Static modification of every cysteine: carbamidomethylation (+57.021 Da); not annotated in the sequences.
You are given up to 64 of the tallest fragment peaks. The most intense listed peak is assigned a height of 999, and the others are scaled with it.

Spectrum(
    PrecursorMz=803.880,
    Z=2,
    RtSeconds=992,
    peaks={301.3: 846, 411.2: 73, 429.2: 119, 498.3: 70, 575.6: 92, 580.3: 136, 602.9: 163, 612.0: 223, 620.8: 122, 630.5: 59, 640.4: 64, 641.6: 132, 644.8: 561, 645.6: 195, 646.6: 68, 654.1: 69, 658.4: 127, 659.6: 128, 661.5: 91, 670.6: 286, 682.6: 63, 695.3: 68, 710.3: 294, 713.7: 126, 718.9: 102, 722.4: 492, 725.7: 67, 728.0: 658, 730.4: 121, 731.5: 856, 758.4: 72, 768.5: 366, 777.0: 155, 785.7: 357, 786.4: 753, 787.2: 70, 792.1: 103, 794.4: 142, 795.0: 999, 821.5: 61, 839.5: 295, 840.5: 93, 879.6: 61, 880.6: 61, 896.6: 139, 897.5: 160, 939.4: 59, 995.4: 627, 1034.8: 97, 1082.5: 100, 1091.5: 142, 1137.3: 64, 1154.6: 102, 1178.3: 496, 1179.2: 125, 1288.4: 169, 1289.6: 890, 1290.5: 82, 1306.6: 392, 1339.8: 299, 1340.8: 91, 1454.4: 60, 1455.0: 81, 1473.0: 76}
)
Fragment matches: 768.5 [y8], 897.5 [y9], 1091.5 [y11], 1178.3 [y12], 1306.6 [y13], 654.1 [y13++], 722.4 [y14++], 301.3 [b2], 429.2 [b3], 710.3 [b6], 839.5 [b7], 896.6 [b8], 995.4 [b9], 1082.5 [b10], 620.8 [b12++], 1339.8 [b13], 670.6 [b13++], 728.0 [b14++], 879.6 [y9-H2O], 880.6 [y9-NH3], 411.2 [b3-H2O], 498.3 [b4-H2O], 821.5 [b7-H2O], 795.0 [precursor-H2O++], 840.5 [b7 isotope], 1179.2 [y12 isotope], 1340.8 [b13 isotope]
Possible identities:
1. YHQSGHEGVSSAVDK[+6.0201] (very high)
Modified residues: a heavy SILAC label on K15
Molecular formula: C61[13C]6H101N21O25
Calculated mass: 1605.7479 Da
Explained intensity: 53%
Bonds covered: 12 of 14
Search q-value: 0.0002
From protein: CD151 antigen (Cd151, O35566)
Position in protein: 134-148
Taxon: Mus musculus
Order not shown by the fragments: G5-H6, S11-A12

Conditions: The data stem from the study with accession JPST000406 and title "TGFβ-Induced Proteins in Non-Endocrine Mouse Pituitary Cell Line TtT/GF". The sample is from Mus musculus. Sample conditions: strain: TtT/GF; material: cultured cells; silac mix: vehicle (light) and SB431542 TGFβ receptor I inhibitor (heavy); fraction: fraction 12. For digestion, trypsin was used. Data were collected on LTQ Orbitrap. Low-resolution MS/MS; allow 0.5 m/z on fragment masses.